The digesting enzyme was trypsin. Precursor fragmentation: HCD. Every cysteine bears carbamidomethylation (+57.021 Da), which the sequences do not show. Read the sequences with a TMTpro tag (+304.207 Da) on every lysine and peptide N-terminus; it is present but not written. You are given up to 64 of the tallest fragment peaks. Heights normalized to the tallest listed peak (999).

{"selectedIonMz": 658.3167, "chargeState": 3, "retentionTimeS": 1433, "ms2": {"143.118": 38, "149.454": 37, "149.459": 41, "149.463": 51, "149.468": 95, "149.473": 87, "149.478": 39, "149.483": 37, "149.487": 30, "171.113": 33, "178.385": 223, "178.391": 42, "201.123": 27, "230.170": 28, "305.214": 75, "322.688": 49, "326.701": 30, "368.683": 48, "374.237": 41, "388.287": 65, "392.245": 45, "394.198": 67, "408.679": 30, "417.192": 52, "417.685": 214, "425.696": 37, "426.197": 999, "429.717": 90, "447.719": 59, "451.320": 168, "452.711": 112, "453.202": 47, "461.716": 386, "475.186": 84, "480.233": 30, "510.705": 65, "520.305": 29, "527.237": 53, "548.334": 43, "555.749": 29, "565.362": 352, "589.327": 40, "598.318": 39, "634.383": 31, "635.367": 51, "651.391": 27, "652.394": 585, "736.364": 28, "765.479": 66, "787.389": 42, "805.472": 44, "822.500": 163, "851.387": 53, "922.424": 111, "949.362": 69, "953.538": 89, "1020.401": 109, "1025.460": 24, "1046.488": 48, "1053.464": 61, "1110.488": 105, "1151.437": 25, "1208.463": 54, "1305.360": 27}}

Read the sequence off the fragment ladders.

Neutral precursor mass: 1971.928 Da, from m/z 658.3167 at charge 3+.

y-ion ladder, read starting at the C-terminus, from H2O plus a proton (19.018):
y1 451.320: +432.302 = K(+304.21)
y2 565.362: +114.042 = N
y3 652.394: +87.032 = S
y4 765.479: +113.085 = L/I
y5 822.500: +57.021 = G
y6 953.538: +131.038 = M
From the end of the y ladder to the whole peptide (MH+): 1019.40 = a gap (residues unknown)

b series read N-terminus first; origin at a proton (1.007):
b1 392.245: +391.238 = S with the terminal +304.21
b2 520.305: +128.060 = Q
b(n) 949.362: +429.057 = a gap (residues unknown)
b(n) 1020.401: +71.039 = A
b(n) 1151.437: +131.036 = M
b(n) 1208.463: +57.026 = G

These singly charged ions give only part of the sequence: SQ{429.057}AMGLSNK. L stands for leucine or isoleucine, which have the same mass.

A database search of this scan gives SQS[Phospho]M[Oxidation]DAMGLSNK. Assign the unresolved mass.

429.057 Da is S[Phospho]M[Oxidation]D, whose residues add up to 429.061.
Calculated mass 1971.929 Da; observed 1971.928 Da.

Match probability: 0.95
Peak annotations: [(652.394, "y3"), (565.362, "y2"), (451.320, "y1"), (822.500, "y5"), (922.424, "b6-H3PO4"), (1020.401, "b6"), (1110.488, "b8-H3PO4"), (953.538, "y6"), (305.214, "cleaved tag"), (949.362, "b5"), (765.479, "y4"), (1053.464, "b7-H3PO4"), (1208.463, "b8"), (851.387, "b5-H3PO4"), (635.367, "y3-NH3"), (392.245, "b1"), (805.472, "y5-NH3"), (548.334, "y2-NH3"), (374.237, "y4-H2O^2+"), (589.327, "b3-H3PO4"), (634.383, "y3-H2O"), (326.701, "y3^2+"), (520.305, "b2"), (736.364, "b4-H3PO4"), (1151.437, "b7")]